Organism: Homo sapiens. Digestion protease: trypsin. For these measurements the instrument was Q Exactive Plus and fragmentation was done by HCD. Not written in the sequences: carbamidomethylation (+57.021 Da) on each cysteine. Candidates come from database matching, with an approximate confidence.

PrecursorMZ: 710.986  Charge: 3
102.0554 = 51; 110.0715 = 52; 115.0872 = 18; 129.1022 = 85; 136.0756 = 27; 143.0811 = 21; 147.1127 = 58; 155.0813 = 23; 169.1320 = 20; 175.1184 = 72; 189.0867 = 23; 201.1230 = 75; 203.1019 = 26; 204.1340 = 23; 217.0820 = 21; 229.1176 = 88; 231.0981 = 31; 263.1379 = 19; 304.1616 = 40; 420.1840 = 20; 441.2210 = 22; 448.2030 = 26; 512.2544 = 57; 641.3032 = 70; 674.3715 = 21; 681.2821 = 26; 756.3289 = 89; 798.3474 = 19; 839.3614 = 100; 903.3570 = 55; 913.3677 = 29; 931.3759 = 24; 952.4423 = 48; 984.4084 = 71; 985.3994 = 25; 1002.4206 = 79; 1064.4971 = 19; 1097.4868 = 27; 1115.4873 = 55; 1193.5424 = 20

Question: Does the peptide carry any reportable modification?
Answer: Modified: yes (oxidation on M12).

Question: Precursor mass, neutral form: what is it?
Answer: Computed: 2129.936 Da. Method: (m/z − 1.00728) × 3.

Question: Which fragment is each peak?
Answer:
- 175.1184: y(1)+ +R
- 304.1616: y(2)+ +E
- 441.2210: y(3)+ +H
- 512.2544: y(4)+ +A
- 641.3032: y(5)+ +E
- 756.3289: y(6)+ +D
- 903.3570: y(7)+ +M[Oxidation]
- 681.2821: b(6)+
- 931.3759: b(8)+ +YS
- 1002.4206: b(9)+ +A
- 1115.4873: b(10)+ +I
- 839.3614: y(7)-CH4SO+
- 952.4423: y(8)-CH4SO+
- 913.3677: b(8)-H2O+
- 984.4084: b(9)-H2O+
- 1097.4868: b(10)-H2O+
- 102.0554: a(1)+
- 201.1230: internal DL-CO
- 229.1176: internal DL
- 110.0715: imm(H)
- 136.0756: imm(Y)

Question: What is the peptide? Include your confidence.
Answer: EADLDHYSAIIM[Oxidation]DEAHER
Estimated confidence: 0.99
Alternative assignments: none close

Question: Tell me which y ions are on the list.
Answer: y1, y2, y3, y4, y5, y6 and y7.

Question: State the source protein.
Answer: Pre-mRNA-splicing factor ATP-dependent RNA helicase PRP16 (DHX38, Q92620), residues 640 to 657.

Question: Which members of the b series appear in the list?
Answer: b6, b8, b9 and b10.